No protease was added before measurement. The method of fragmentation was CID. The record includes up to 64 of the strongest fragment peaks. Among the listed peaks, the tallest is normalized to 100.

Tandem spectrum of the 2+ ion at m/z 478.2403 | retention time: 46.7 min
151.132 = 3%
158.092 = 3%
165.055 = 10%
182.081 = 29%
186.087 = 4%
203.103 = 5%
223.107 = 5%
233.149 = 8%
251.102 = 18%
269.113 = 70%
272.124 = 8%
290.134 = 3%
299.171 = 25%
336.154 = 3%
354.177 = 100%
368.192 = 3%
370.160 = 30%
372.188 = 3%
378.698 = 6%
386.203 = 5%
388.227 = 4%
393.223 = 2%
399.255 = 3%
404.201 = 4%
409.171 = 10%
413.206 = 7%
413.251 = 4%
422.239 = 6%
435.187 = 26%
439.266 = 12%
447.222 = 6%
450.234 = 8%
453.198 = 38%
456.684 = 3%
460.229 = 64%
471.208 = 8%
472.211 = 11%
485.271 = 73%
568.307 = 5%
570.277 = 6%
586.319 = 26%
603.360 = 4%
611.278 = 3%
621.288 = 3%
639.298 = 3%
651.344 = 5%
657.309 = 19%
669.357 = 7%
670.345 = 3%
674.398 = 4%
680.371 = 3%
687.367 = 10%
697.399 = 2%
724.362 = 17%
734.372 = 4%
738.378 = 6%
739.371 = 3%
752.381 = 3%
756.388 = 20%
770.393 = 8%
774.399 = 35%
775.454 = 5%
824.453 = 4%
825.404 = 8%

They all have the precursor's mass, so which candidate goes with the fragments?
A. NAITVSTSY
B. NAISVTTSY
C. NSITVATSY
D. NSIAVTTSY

B

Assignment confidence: 0.99
Peak labels: y1 +Y (182.081) | y2 +S (269.113) | y3 +T (370.160) | y4 +T (471.208) | y5 +V (570.277) | y6 +S (657.309) | y7 +I (770.393) | b2 +NA (186.087) | b3 +I (299.171) | b4 +S (386.203) | b5 +V (485.271) | b6 +T (586.319) | b7 +T (687.367) | b8 +S (774.399) | y2-H2O (251.102) | y4-H2O (453.198) | y6-H2O (639.298) | y7-H2O (752.381) | b4-H2O (368.192) | b6-H2O (568.307) | b7-H2O (669.357) | b7-NH3 (670.345) | b8-H2O (756.388) | a2 (158.092) | internal-TT (203.103) | internal-TTS-H2O (272.124) | internal-TTS (290.134)